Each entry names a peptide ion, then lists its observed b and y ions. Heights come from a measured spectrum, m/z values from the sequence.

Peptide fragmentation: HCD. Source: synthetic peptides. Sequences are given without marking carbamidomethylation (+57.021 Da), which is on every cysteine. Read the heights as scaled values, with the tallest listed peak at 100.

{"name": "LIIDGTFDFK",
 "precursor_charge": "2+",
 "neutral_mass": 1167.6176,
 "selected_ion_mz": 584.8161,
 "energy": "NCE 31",
 "ions": {"147.11": [8, "y1"], "227.18": [45, "b2"], "294.18": [25, "y2"], "340.26": [1, "b3"], "409.21": [11, "y3"], "455.29": [1, "b4"], "471.73": [1, "y8++"], "556.28": [7, "y4"], "657.32": [2, "y5"], "714.35": [34, "y6"], "829.37": [47, "y7"], "942.46": [100, "y8"], "1055.54": [6, "y9"]}}

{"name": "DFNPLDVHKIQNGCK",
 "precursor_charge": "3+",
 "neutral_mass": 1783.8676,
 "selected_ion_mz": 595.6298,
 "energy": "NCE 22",
 "ions": {"147.11": [3, "y1"], "263.10": [19, "b2"], "377.15": [9, "b3"], "492.76": [2, "y8++"], "542.29": [4, "y9++"], "599.80": [5, "y10++"], "606.27": [1, "y5"], "656.35": [3, "y11++"], "704.87": [100, "y12++"], "719.35": [3, "y6"], "761.89": [62, "y13++"], "801.38": [1, "b7"], "835.43": [1, "y14++"], "984.50": [1, "y8"]}}

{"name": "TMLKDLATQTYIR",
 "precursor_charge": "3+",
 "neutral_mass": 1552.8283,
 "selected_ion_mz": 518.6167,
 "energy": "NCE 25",
 "ions": {"175.12": [25, "y1"], "233.10": [34, "b2"], "288.20": [15, "y2"], "346.18": [8, "b3"], "387.21": [10, "b7++"], "391.21": [15, "y6++"], "437.74": [13, "b8++"], "451.27": [41, "y3"], "501.77": [6, "b9++"], "552.31": [100, "y4"], "589.30": [8, "b5"], "604.84": [8, "y10++"], "661.38": [62, "y11++"], "680.37": [52, "y5"], "702.39": [21, "b6"], "726.90": [13, "y12++"], "773.42": [44, "b7"], "781.42": [27, "y6"], "852.46": [10, "y7"], "874.47": [14, "b8"], "1080.57": [7, "y9"]}}

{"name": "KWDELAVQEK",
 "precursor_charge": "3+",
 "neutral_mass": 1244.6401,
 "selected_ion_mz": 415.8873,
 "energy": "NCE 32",
 "ions": {"147.11": [60, "y1"], "158.09": [6, "b2++"], "252.14": [9, "y4++"], "276.16": [41, "y2"], "287.66": [2, "y5++"], "315.18": [10, "b2"], "404.21": [44, "y3"], "430.21": [25, "b3"], "503.28": [100, "y4"], "559.25": [70, "b4"], "574.32": [94, "y5"], "672.34": [31, "b5"], "687.40": [7, "y6"], "743.37": [11, "b6"]}}

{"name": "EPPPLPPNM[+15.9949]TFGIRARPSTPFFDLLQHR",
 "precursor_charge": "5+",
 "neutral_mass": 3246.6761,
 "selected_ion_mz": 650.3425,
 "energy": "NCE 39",
 "ions": {"156.59": [3, "y2++"], "175.12": [100, "y1"], "227.10": [28, "b2"], "277.16": [10, "y4++"], "312.18": [31, "y2"], "324.16": [10, "b3"], "333.71": [8, "y5++"], "391.22": [4, "y6++"], "440.24": [72, "y3"], "538.29": [6, "y8++"], "553.32": [58, "y4"], "666.40": [54, "y5"], "720.06": [13, "y18+++"], "753.74": [8, "y19+++"], "781.43": [33, "y6"], "842.95": [5, "y14++"], "873.12": [18, "y22+++"], "905.47": [18, "y23+++"], "928.50": [10, "y7"], "1075.57": [7, "y8"], "1172.62": [13, "y9"]}}

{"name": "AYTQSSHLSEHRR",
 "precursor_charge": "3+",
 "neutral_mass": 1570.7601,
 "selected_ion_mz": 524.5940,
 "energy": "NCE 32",
 "ions": {"175.12": [6, "y1"], "234.64": [2, "y3++"], "235.11": [10, "b2"], "336.16": [1, "b3"], "399.22": [2, "y6++"], "467.75": [3, "y7++"], "468.28": [3, "y3"], "511.27": [8, "y8++"], "554.78": [36, "y9++"], "618.81": [31, "y10++"], "669.34": [100, "y11++"], "684.35": [1, "y5"], "750.87": [9, "y12++"]}}

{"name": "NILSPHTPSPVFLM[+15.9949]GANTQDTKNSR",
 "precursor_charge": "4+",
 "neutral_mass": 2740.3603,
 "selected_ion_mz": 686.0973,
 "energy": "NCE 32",
 "ions": {"175.12": [10, "y1"], "228.13": [89, "b2"], "262.15": [9, "y2"], "303.17": [9, "y5++"], "341.22": [19, "b3"], "376.19": [21, "y3"], "424.71": [3, "y7++"], "428.25": [5, "b4"], "446.87": [3, "y12+++"], "474.25": [3, "b9++"], "475.24": [16, "y8++"], "484.57": [11, "y13+++"], "504.29": [10, "y4"], "522.78": [3, "b10++"], "532.26": [23, "y9++"], "533.59": [3, "y14+++"], "567.78": [17, "y10++"], "572.31": [6, "b11++"], "596.29": [81, "y11++"], "598.96": [11, "y16+++"], "605.34": [35, "y5"], "645.85": [4, "b12++"], "662.36": [4, "b6"], "669.81": [100, "y12++"], "694.01": [3, "y19+++"], "720.36": [36, "y6"], "726.35": [46, "y13++"], "739.70": [8, "y20+++"], "763.41": [13, "b7"], "772.05": [11, "y21+++"], "799.88": [46, "y14++"], "801.06": [4, "y22+++"], "804.42": [5, "b15++"], "827.41": [6, "b23+++"], "838.75": [11, "y23+++"], "848.42": [24, "y7"], "849.42": [16, "y15++"], "856.42": [2, "b24+++"], "897.94": [20, "y16++"], "941.46": [4, "y17++"], "947.48": [17, "b18++"], "947.49": [17, "b9"], "949.47": [33, "y8"], "989.99": [55, "y18++"], "1040.51": [19, "y19++"], "1063.51": [42, "y9"], "1109.04": [5, "y20++"], "1134.55": [9, "y10"], "1143.62": [25, "b11"], "1157.57": [4, "y21++"], "1191.57": [38, "y11"], "1257.62": [4, "y23++"], "1290.68": [9, "b12"], "1338.61": [10, "y12"], "1451.69": [3, "y13"]}}

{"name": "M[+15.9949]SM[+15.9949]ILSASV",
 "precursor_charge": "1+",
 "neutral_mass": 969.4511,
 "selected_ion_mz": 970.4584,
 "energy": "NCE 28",
 "ions": {"205.12": [1, "y2"], "235.07": [15, "b2"], "276.16": [1, "y3"], "382.11": [72, "b3"], "476.27": [4, "y5"], "495.19": [100, "b4"], "589.36": [3, "y6"], "608.28": [46, "b5"], "695.31": [15, "b6"], "736.39": [2, "y7"], "766.35": [13, "b7"], "853.38": [9, "b8"]}}